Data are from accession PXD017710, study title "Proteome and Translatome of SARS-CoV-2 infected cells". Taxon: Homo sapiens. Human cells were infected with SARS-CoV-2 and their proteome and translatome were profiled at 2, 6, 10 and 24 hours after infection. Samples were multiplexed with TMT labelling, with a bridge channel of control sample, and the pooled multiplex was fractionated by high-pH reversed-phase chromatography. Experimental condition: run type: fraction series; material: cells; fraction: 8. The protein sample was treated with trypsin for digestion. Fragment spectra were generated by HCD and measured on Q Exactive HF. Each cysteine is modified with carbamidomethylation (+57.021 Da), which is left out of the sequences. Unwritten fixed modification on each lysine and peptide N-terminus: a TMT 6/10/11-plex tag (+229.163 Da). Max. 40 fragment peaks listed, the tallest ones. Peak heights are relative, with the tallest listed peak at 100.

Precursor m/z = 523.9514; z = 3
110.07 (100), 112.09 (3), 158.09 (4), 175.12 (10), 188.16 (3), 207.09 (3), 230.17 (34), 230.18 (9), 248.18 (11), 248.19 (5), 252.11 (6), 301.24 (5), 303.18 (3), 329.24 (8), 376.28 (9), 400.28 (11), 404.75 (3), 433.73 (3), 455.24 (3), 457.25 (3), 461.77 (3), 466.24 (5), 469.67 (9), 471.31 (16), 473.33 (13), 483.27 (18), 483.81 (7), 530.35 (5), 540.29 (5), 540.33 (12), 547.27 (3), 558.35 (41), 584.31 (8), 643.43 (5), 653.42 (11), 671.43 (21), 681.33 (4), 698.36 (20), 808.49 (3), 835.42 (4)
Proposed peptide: VAASLHNTPM(+15.99)GAR
Assignment confidence: near certain
Modified residues: oxidation on M10
Elemental formula: C63[13C]4H113N20[15N]O20S
Calculated monoisotopic mass: 1568.8296 Da
Mass error: +1.8 ppm
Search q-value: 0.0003
From protein: Activator of basal transcription 1 (ABT1, Q9ULW3)
Residues: 121-133
Protein's organism: Homo sapiens
Measured neutral mass: 1568.832 Da
Order not fixed by the main ion series: P9-M10, G11-A12
Peak labels: 175.12 = y(1) +R, 303.18 = y(3) +GA, 547.27 = y(5) +PM(+15.99), 329.24 = b(1) +V, 400.28 = b(2) +A, 471.31 = b(3) +A, 558.35 = b(4) +S, 671.43 = b(5) +L, 808.49 = b(6) +H, 404.75 = b(6)++, 461.77 = b(7)++ +N, 158.09 = y(1)-NH3, 483.27 = y(5)-CH4SO, 584.31 = y(6)-CH4SO, 698.36 = y(7)-CH4SO, 835.42 = y(8)-CH4SO, 540.33 = b(4)-H2O, 653.42 = b(5)-H2O, 301.24 = a(1), 530.35 = a(4), 643.43 = a(5), 252.11 = internal HN, 466.24 = internal LHNT, 110.07 = imm H, 112.09 = imm R-NH3, 230.17 = intact tag